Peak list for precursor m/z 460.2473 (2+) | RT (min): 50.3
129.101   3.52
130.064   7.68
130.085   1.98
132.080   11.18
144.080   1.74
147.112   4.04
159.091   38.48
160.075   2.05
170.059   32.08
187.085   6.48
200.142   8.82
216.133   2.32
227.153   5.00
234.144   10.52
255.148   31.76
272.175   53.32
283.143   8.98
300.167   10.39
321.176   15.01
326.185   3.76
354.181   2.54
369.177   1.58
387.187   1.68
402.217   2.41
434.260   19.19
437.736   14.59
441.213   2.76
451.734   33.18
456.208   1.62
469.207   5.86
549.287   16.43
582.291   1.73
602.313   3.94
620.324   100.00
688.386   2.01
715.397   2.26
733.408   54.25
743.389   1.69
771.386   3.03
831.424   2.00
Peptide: WLADLSSK (prob. 99%)
Mods: none
Calculated mass: 918.4811 Da
Mass error: -1.1 ppm
Bonds covered: 7 of 7
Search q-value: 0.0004
Precursor neutral mass: 918.480 Da
What each peak is: 147.112 (y1) | 234.144 (y2) | 321.176 (y3) | 434.260 (y4) | 549.287 (y5) | 620.324 (y6) | 733.408 (y7) | 300.167 (b2) | 129.101 (y1-18) | 130.085 (y1-17) | 216.133 (y2-18) | 602.313 (y6-18) | 715.397 (y7-18) | 272.175 (a2) | 451.734 (p-17^2) | 387.187 (int. ADLS) | 159.091 (imm(W))

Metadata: The study's record names Yarrowia lipolytica and Rhodotorula toruloides. Recorded for this sample: strain: IFO0880; material: cells; method: label-free data-dependent acquisition, Orbitrap Fusion Lumos. Proteolysis: trypsin. Fragmentation was done with HCD.